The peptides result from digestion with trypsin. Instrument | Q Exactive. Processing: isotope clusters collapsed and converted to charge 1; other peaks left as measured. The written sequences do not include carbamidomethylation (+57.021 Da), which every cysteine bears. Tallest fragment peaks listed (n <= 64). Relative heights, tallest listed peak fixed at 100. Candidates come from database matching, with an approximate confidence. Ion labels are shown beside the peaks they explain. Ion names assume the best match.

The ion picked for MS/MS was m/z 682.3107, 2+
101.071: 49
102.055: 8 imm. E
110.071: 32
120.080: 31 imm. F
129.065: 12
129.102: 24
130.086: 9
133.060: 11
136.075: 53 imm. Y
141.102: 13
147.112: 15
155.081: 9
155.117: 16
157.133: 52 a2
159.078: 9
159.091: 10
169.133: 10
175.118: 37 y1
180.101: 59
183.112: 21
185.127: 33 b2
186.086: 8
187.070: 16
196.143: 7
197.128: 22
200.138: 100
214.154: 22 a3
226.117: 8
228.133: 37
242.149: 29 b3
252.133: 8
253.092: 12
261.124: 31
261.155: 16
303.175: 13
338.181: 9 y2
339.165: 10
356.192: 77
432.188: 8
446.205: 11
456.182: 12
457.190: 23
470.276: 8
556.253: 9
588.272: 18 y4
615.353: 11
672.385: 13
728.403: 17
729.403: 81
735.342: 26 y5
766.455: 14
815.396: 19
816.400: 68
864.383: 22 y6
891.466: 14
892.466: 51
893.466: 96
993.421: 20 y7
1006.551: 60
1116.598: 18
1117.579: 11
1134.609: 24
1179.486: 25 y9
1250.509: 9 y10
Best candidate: LAGEEEFSYYR (confidence 99%)
Monoisotopic mass: 1362.6092 Da
Precursor mass error: -1.7 ppm
Explained intensity: 24%
Cleavages seen: 9 of 10
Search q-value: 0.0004
Precursor neutral mass: 1362.607 Da